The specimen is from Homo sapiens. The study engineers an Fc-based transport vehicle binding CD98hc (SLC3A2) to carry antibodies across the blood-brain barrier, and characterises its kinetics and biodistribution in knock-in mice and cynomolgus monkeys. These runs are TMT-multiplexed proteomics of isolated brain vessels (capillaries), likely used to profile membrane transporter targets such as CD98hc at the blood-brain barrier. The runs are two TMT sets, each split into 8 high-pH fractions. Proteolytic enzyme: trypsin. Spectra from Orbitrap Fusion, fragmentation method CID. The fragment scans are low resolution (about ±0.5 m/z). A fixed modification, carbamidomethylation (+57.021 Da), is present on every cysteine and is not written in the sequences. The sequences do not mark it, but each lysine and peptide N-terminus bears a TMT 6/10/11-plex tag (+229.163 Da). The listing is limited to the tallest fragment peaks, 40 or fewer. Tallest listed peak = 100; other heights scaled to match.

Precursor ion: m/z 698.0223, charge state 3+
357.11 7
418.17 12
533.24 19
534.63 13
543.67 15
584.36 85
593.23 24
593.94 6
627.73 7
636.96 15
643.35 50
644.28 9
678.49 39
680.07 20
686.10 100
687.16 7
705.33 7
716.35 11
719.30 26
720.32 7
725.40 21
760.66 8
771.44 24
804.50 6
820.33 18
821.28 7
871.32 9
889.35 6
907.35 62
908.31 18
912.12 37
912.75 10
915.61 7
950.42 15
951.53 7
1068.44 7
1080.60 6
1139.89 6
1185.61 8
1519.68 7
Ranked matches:
1. AQTLPGSDSVSTWDGSVR - fairly confident, 90%
Modified residues: only the fixed ones; Molecular formula: C86[13C]4H143N24[15N]O32; Calculated monoisotopic mass: 2091.0436 Da; Intensity explained: 67%; From protein: Collagen alpha-1(XVIII) chain (COL18A1, P39060); Location: 725-742; Peptide ends: one end was not made by the enzyme
Peak assignments: y4 = 418.17; y5 = 533.24; b9-18^2+ = 534.63; b9^2+ = 543.67; b10-18^2+ = 584.36; b10^2+ = 593.23; b11-18^2+ = 627.73; b11^2+ = 636.96; b4 = 643.35; b4 M+1 = 644.28; b12-18^2+ = 678.49; y14-18^2+ = 716.35; y6 = 719.30; y6 M+1 = 720.32; y14^2+ = 725.40; b13-18^2+ = 771.44; y7 = 820.33; y7 M+1 = 821.28; y8-18 = 889.35; y8 = 907.35; y8 M+1 = 908.31; b17-18^2+ = 950.42; b9-18 = 1068.44; b10 = 1185.61